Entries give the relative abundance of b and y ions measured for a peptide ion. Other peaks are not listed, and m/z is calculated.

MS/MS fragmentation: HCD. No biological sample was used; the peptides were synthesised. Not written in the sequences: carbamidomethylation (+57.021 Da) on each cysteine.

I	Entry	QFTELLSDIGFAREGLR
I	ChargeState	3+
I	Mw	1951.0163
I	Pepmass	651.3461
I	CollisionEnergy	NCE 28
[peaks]
175.12 = 2% = y1
276.13 = 10% = b2
345.22 = 2% = y3
351.21 = 1% = y6^2
377.18 = 3% = b3
424.74 = 1% = y7^2
453.25 = 5% = y8^2
506.22 = 2% = b4
509.79 = 31% = y9^2
567.31 = 10% = y10^2
610.82 = 77% = y11^2
667.36 = 100% = y12^2
723.91 = 60% = y13^2
788.43 = 33% = y14^2
838.95 = 81% = y15^2
889.46 = 1% = b16^2
912.49 = 10% = y16^2

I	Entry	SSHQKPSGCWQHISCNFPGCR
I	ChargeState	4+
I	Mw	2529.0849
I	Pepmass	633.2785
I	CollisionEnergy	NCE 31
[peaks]
175.07 = 2% = b2
175.12 = 4% = y1
245.12 = 19% = y4^2
312.13 = 5% = b3
318.65 = 2% = y5^2
335.15 = 1% = y2
392.17 = 12% = y3
440.19 = 7% = b4
455.69 = 1% = y7^2
459.20 = 1% = y11^3
474.21 = 8% = b12^3
485.21 = 2% = b9^2
489.22 = 100% = y4
511.91 = 3% = b13^3
540.92 = 6% = b14^3
555.74 = 1% = y9^2
568.28 = 5% = b5
578.25 = 1% = b10^2
594.26 = 3% = b15^3
624.27 = 5% = y10^2
632.27 = 8% = b16^3
636.29 = 8% = y5
642.28 = 7% = b11^2
654.94 = 1% = y16^3
681.30 = 3% = b17^3
688.30 = 1% = y11^2
697.64 = 1% = y17^3
710.81 = 14% = b12^2
750.34 = 5% = y6
752.37 = 1% = b7
767.35 = 6% = b13^2
781.34 = 1% = y12^2
786.01 = 1% = y19^3
810.87 = 3% = b14^2
861.36 = 4% = y13^2
889.87 = 1% = y14^2
890.89 = 3% = b15^2
910.37 = 4% = y7
947.91 = 17% = b16^2
969.42 = 1% = b9
981.91 = 3% = y16^2
997.40 = 12% = y8
1021.44 = 1% = b17^2
1110.48 = 2% = y9
1283.56 = 1% = b11

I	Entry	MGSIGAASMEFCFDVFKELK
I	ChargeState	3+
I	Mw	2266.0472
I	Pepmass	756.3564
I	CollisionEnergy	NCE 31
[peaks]
147.11 = 25% = y1
189.07 = 46% = b2
260.20 = 29% = y2
276.10 = 75% = b3
389.19 = 5% = b4
389.24 = 17% = y3
517.33 = 16% = y4
593.30 = 7% = y9^2
664.40 = 29% = y5
666.84 = 10% = y10^2
731.36 = 14% = y11^2
763.47 = 24% = y6
796.88 = 14% = y12^2
840.39 = 38% = y13^2
875.91 = 41% = y14^2
878.50 = 20% = y7
911.43 = 26% = y15^2
939.94 = 100% = y16^2
996.48 = 16% = y17^2
1025.57 = 31% = y8
1040.00 = 6% = y18^2
1068.51 = 20% = y19^2
1185.60 = 39% = y9
1332.67 = 40% = y10
1461.71 = 23% = y11
1592.75 = 6% = y12
1679.78 = 11% = y13

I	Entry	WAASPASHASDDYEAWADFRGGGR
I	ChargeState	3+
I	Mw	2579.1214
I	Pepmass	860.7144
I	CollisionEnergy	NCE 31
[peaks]
175.12 = 7% = y1
258.12 = 58% = b2
325.18 = 57% = y6^2
329.16 = 35% = b3
346.18 = 8% = y4
416.19 = 17% = b4
513.25 = 2% = b5
546.77 = 17% = y10^2
584.28 = 3% = b6
649.35 = 24% = y6
671.31 = 3% = b7
692.82 = 29% = y12^2
750.34 = 24% = y13^2
764.38 = 4% = y7
807.85 = 4% = y14^2
808.37 = 10% = b8
835.42 = 3% = y8
851.37 = 38% = y15^2
879.41 = 4% = b9
886.88 = 46% = y16^2
955.41 = 30% = y17^2
998.93 = 33% = y18^2
1034.45 = 14% = y19^2
1082.98 = 100% = y20^2
1126.49 = 28% = y21^2
1162.01 = 37% = y22^2
1197.53 = 11% = y23^2
1384.64 = 6% = y12

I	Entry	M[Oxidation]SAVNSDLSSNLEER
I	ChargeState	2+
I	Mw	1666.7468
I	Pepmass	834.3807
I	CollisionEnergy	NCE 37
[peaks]
175.12 = 24% = y1
235.07 = 100% = b2
304.16 = 26% = y2
306.11 = 69% = b3
405.18 = 7% = b4
433.20 = 9% = y3
546.29 = 7% = y4
606.26 = 1% = b6
660.33 = 7% = y5
717.35 = 1% = y13^2
747.36 = 20% = y6
834.40 = 45% = y7
947.48 = 52% = y8
1062.51 = 23% = y9
1149.54 = 35% = y10
1263.58 = 61% = y11
1362.65 = 24% = y12
1433.69 = 8% = y13
1520.72 = 3% = y14

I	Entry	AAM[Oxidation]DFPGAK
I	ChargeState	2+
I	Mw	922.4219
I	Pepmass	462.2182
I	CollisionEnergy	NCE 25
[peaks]
143.08 = 41% = b2
147.11 = 7% = y1
218.15 = 2% = y2
260.15 = 1% = y5^2
275.17 = 7% = y3
290.12 = 13% = b3
372.22 = 50% = y4
391.18 = 100% = y7^2
405.14 = 7% = b4
426.70 = 73% = y8^2
519.29 = 26% = y5
552.21 = 4% = b5
634.32 = 84% = y6
649.27 = 1% = b6
706.29 = 1% = b7
777.32 = 1% = b8
781.35 = 82% = y7
852.39 = 7% = y8

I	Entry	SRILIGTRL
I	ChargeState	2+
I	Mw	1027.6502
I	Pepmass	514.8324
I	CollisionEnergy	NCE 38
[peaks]
132.10 = 9% = y1
244.14 = 30% = b2
288.20 = 3% = y2
357.22 = 9% = b3
389.25 = 3% = y3
446.27 = 58% = y4
449.29 = 29% = b8^2
470.31 = 30% = b4
471.32 = 7% = y8^2
559.36 = 73% = y5
583.39 = 32% = b5
640.41 = 26% = b6
672.44 = 100% = y6
741.46 = 18% = b7
785.52 = 58% = y7

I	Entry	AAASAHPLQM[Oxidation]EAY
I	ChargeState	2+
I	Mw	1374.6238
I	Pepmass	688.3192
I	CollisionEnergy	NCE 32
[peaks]
143.08 = 59% = b2
182.08 = 80% = y1
214.12 = 22% = b3
253.12 = 39% = y2
301.15 = 9% = b4
372.19 = 6% = b5
382.16 = 1% = y3
424.22 = 38% = b9^2
497.74 = 61% = b10^2
509.25 = 71% = b6
529.20 = 3% = y4
562.26 = 19% = b11^2
597.78 = 2% = b12^2
606.30 = 10% = b7
657.25 = 2% = y5
719.38 = 38% = b8
847.44 = 100% = b9
867.39 = 8% = y7
994.48 = 32% = b10
1004.45 = 1% = y8
1075.49 = 1% = y9
1123.52 = 38% = b11
1162.52 = 3% = y10
1194.56 = 18% = b12
1233.56 = 4% = y11
1304.59 = 1% = y12

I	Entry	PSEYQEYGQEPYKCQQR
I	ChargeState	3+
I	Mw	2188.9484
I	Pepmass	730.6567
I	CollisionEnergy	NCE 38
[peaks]
175.12 = 15% = y1
185.09 = 23% = b2
303.18 = 7% = y2
314.13 = 20% = b3
360.18 = 4% = y5^2
431.24 = 11% = y3
441.72 = 3% = y6^2
477.20 = 9% = b4
490.24 = 14% = y7^2
591.27 = 38% = y4
605.26 = 5% = b5
647.30 = 6% = y10^2
719.36 = 28% = y5
728.84 = 5% = y11^2
734.30 = 9% = b6
793.36 = 3% = y12^2
857.39 = 1% = y13^2
880.37 = 1% = b14^2
882.43 = 20% = y6
897.36 = 1% = b7
938.92 = 1% = y14^2
954.38 = 1% = b8
979.48 = 100% = y7
1108.52 = 19% = y8
1236.58 = 5% = y9
1293.60 = 22% = y10
1456.66 = 12% = y11
1585.71 = 6% = y12